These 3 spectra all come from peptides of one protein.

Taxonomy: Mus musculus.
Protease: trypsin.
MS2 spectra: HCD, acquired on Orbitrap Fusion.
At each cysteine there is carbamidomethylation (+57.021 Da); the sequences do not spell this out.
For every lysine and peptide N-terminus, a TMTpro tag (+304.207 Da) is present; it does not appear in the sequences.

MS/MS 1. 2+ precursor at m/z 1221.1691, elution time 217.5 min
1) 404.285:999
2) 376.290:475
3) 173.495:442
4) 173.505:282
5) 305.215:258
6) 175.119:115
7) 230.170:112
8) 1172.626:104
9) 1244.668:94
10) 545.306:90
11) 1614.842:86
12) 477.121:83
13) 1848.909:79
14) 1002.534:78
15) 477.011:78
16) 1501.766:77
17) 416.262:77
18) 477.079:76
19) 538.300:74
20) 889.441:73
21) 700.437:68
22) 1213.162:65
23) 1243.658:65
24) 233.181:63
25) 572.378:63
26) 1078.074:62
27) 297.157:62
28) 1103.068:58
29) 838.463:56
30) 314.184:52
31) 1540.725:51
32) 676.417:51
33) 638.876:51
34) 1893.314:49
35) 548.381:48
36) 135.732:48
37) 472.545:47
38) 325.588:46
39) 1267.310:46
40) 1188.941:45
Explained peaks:
| m/z | ion |
|---|---|
| 175.119 | y1 +R |
| 416.262 | y3 +LQ |
| 545.306 | y4 +E |
| 889.441 | y7 +SQE |
| 1002.534 | y8 +L |
| 1172.626 | y10 +GI |
| 1243.658 | y11 +A |
| 404.285 | b1 +V |
| 572.378 | b3 +PA |
| 700.437 | b4 +Q |
| 376.290 | a1 |
| 297.157 | internal PAQ |
| 538.300 | internal PAQQL |
| 305.215 | cleaved tag |
| 1244.668 | y11 iso1 |
Interpretation: VPAQQLQEAGILSQEELQR
Estimated probability: 0.99
Close rivals: none in contention

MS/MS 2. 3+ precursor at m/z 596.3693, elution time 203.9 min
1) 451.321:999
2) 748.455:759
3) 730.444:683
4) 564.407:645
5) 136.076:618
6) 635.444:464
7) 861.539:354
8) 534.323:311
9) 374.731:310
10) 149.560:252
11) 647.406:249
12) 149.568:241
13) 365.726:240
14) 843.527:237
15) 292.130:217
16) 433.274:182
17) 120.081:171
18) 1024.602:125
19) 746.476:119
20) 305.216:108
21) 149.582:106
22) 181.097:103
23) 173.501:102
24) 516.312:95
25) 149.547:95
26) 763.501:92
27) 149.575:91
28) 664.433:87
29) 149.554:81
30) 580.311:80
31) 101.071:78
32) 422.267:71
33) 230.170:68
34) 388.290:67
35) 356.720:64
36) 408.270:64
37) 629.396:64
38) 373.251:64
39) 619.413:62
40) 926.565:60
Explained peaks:
| m/z | ion |
|---|---|
| 451.321 | y1 +K |
| 564.407 | y2 +L |
| 635.444 | y3 +A |
| 763.501 | y4 +Q |
| 926.565 | y5 +Y |
| 433.274 | b1 +Q |
| 534.323 | b2 +T |
| 647.406 | b3 +L |
| 748.455 | b4 +T |
| 861.539 | b5 +I |
| 1024.602 | b6 +Y |
| 746.476 | y4-NH3 |
| 516.312 | b2-H2O |
| 629.396 | b3-H2O |
| 730.444 | b4-H2O |
| 843.527 | b5-H2O |
| 619.413 | a3 |
| 292.130 | internal YQ |
| 101.071 | immonium Q |
| 136.076 | immonium Y |
| 305.216 | cleaved tag |
Interpretation: QTLTIYQALK
Estimated probability: 0.99
Close rivals: none in contention

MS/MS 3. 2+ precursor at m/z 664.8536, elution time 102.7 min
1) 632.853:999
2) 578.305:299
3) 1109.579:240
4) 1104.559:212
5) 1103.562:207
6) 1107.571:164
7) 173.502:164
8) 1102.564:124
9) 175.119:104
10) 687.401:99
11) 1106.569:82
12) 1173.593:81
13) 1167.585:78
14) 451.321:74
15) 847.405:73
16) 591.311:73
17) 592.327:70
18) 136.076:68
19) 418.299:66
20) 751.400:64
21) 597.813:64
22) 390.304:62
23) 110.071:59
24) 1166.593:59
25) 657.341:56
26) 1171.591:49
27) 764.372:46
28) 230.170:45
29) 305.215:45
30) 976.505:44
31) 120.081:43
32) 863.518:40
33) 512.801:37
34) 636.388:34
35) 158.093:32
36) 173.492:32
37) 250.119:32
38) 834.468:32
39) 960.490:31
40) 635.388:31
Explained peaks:
| m/z | ion |
|---|---|
| 175.119 | y1 +R |
| 578.305 | y5 |
| 764.372 | y7 +AD |
| 418.299 | b1 +L |
| 751.400 | b4 +M[+15.9949]AD |
| 158.093 | y1-NH3 |
| 847.405 | y8-CH4SO |
| 687.401 | b4-CH4SO |
| 834.468 | b5-CH4SO |
| 390.304 | a1 |
| 632.853 | precursor-CH4SO^2 |
| 120.081 | immonium F |
| 305.215 | cleaved tag |
Interpretation: LM[+15.9949]ADFQAGR
Estimated probability: 0.99
Close rivals: none in contention

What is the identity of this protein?
Plectin (Plec, Q9QXS1).